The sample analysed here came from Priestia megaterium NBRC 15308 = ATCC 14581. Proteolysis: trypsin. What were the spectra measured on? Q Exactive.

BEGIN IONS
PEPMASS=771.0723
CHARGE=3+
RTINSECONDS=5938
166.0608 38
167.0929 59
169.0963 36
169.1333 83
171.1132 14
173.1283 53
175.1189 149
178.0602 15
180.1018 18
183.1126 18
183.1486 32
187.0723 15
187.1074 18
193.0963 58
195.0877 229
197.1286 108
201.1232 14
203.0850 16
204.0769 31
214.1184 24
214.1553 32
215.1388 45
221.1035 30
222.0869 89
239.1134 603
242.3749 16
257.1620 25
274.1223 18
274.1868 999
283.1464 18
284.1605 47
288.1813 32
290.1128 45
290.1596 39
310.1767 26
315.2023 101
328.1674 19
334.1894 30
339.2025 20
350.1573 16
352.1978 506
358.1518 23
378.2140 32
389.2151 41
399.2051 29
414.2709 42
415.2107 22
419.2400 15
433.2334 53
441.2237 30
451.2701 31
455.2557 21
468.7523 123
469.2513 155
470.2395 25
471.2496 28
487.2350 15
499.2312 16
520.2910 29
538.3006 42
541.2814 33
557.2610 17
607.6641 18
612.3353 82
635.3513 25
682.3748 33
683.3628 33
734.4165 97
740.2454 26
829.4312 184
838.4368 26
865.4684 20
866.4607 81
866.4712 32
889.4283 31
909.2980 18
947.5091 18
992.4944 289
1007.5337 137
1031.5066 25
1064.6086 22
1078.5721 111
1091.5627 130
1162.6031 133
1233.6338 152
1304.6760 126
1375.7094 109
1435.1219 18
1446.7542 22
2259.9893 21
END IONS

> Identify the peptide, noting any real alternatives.
#1 THLVSPVMAAAAAVYGHFVDVR, probability 99%

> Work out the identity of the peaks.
{"167.0929": "int GH-CO", "169.0963": "int VS-H2O", "169.1333": "int PV-CO", "171.1132": "int AV", "175.1189": "y1", "187.1074": "int VS", "195.0877": "int GH", "197.1286": "int PV", "203.0850": "int MA", "214.1184": "int AAA", "221.1035": "b2-H2O", "239.1134": "b2", "257.1620": "y2-NH3", "274.1223": "int MAA", "274.1868": "y2", "284.1605": "int VSP", "328.1674": "int PVM", "334.1894": "b3-H2O", "352.1978": "b3", "358.1518": "int YGH", "389.2151": "y3", "399.2051": "int PVMA", "433.2334": "b8 2+", "441.2237": "int GHFV", "451.2701": "b4", "468.7523": "b9 2+", "470.2395": "int PVMAA", "499.2312": "int HFVD", "520.2910": "b5-H2O", "538.3006": "b5", "541.2814": "int PVMAAA", "635.3513": "b6", "734.4165": "b7", "829.4312": "y7", "865.4684": "b8", "992.4944": "y8", "1007.5337": "b10", "1078.5721": "b11", "1091.5627": "y9", "1162.6031": "y10", "1233.6338": "y11", "1304.6760": "y12", "1375.7094": "y13", "1446.7542": "y14"}